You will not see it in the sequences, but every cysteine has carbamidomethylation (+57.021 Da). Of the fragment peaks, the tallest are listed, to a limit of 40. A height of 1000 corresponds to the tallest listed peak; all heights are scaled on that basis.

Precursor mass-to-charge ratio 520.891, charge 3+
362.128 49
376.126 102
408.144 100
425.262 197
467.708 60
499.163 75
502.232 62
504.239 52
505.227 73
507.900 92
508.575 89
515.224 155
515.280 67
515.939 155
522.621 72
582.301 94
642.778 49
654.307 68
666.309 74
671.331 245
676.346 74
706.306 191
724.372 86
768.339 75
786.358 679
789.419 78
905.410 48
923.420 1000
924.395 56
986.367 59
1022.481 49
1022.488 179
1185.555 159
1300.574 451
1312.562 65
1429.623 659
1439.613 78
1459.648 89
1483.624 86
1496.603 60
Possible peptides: {"MEDYVHDMDHIR": "firm, 99%"}
Calculated mass: 1559.6497 Da
Intensity explained: 67%
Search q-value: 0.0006
Observed mass: 1559.651 Da
Peak annotations: 923.420: y7; 786.358: y6; 1429.623: y11; 1300.574: y10; 671.331: y5; 425.262: y3; 706.306: y11-H2O++; 1185.555: y9; 515.224: precursor-NH3+++; 408.144: EDY internal; 768.339: y6-H2O; 499.163: HDMD internal; 654.307: y5-NH3; 1022.481: y8; 905.410: y7-H2O

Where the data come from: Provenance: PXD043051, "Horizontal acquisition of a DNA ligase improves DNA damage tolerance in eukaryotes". This one is from Adineta vaga. Sample conditions: material: whole animal soluble protein extract. Protease: trypsin. MS instrument: timsTOF Pro.